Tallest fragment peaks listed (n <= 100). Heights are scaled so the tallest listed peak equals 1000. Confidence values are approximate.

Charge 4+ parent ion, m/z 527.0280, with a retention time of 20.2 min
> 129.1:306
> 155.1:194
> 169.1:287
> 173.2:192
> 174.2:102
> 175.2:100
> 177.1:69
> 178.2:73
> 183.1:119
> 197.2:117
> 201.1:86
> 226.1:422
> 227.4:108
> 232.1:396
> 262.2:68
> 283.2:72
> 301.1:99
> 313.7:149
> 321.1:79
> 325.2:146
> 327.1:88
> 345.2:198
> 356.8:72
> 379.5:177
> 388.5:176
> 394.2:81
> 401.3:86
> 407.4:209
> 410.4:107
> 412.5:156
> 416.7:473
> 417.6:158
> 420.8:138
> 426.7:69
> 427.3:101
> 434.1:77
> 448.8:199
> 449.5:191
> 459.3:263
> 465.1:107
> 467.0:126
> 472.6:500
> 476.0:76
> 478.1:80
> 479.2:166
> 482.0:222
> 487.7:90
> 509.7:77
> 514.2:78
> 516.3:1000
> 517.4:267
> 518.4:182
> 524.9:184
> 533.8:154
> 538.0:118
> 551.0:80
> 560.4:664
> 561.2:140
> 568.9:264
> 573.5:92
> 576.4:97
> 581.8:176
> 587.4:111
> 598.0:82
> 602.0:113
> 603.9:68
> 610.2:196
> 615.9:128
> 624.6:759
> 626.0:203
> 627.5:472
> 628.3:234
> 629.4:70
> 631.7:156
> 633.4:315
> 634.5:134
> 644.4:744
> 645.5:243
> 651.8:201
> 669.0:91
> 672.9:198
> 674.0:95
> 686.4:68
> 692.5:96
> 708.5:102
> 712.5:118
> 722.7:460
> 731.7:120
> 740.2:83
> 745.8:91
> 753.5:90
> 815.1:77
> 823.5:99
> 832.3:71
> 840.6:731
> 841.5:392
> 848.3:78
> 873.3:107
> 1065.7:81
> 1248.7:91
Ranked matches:
  EAPKPAKDYHQPVQGNLGR	near certain, 99%
Modified residues: none; Chemical formula: C92H145N29O28; Calculated mass: 2104.0814 Da; Error: +0.7 ppm; Share of listed intensity explained: 37%; Bond coverage: 9 of 18; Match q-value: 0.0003; Protein match: Catalase (katA, A0A1S1NVM4); Protein's organism: Methylorubrum extorquens; Order not shown by the fragments: E1-A2, P3-P5, A6-K7, D8-Q11, P12-V13, G18-R19
Matched peaks:
516.3  y5
624.6  b11-H2O++
644.4  y6
840.6  y8 or y15++
560.4  b10-H2O++
722.7  b7 or b13-H2O++
232.1  y2
633.4  b11++
517.4  y5 13C
459.3  y4
645.5  y6 13C
345.2  y3
173.2  a2 or y3++
731.7  b13++
183.1  b2-H2O
576.4  b6-H2O
692.5  y12++
201.1  b2
815.1  b15-H2O++
262.2  b5++

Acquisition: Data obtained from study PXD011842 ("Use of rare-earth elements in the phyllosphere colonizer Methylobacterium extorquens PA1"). Biological source: Methylorubrum extorquens PA1. The proteins were cleaved with trypsin. Fragmentation: HCD; instrument: Orbitrap Fusion. Expect fragment mass errors of up to 0.5 m/z.